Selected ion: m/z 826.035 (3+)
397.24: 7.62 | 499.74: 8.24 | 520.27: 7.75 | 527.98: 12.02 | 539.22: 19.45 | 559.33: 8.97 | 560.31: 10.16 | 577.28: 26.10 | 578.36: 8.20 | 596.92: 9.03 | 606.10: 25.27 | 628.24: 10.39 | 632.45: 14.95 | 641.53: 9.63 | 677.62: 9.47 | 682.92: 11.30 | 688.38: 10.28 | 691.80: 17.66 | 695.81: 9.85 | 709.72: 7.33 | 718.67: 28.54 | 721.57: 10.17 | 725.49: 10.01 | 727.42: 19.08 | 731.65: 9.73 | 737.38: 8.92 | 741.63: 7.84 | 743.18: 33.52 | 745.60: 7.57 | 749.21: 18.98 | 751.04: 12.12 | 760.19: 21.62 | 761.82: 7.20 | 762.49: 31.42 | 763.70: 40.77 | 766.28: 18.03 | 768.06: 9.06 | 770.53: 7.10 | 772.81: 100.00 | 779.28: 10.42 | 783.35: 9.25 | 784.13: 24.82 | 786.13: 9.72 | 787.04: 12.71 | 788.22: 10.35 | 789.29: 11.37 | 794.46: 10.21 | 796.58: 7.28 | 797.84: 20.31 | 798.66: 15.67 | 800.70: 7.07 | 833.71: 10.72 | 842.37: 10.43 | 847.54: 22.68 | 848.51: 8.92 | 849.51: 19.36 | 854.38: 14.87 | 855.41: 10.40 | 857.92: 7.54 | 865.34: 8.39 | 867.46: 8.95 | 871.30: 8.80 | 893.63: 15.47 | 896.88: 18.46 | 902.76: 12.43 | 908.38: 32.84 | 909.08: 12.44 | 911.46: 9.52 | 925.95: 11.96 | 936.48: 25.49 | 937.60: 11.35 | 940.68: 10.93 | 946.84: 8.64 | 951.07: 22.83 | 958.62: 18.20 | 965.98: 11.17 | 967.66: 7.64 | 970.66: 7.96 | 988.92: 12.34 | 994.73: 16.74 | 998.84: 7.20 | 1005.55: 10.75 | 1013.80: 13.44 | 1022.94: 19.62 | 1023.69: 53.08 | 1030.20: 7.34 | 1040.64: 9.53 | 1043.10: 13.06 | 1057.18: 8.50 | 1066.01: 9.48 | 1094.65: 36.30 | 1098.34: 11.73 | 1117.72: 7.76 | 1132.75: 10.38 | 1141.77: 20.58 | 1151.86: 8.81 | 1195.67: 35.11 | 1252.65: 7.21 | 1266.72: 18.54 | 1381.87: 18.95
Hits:
1) H[Carbamidomethyl]SDSGSDSKHDATASSSTTAAATAR: tentative
2) [Carbamidomethyl]-HSDSGSDSKHDATASSSTTAAATAR: doubtful
3) HSD[Carbamidomethyl]SGSDSKHDATASSSTTAAATAR: doubtful
Same sequence; the site is what is uncertain.
Organism: Mus musculus | Observed mass: 2475.083 Da
Annotated peaks under the best match:
y11+	1023.69
y12+	1094.65
y13+	1195.67
b7+	743.18
b18++	908.38
y8+	762.49
y10+	936.48
y16++	760.19
y24++	1141.77
y9+	849.51
b14++	727.42
y14+	1266.72
b13++ or y15++	691.80
b20++	994.73
y23++	1098.34
y10+ M+1	937.60
y11-H2O+	1005.55
b6+	628.24
y6+	560.31
b12++	641.53
y22++	1040.64
y18++	867.46
b24++	1151.86
b3+	397.24
y8-NH3+	745.60
b17++	857.92
b21++	1030.20

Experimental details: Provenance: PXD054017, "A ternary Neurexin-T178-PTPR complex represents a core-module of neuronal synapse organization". Species in the dataset: Mus musculus and Rattus norvegicus. Sample details: material: brain membrane fraction; treatment: affinity purification with anti-RTN4R; method: Orbitrap Elite, CID top10. Proteins were proteolysed with trypsin. Fragments were measured at unit resolution, so match them within 0.5 m/z.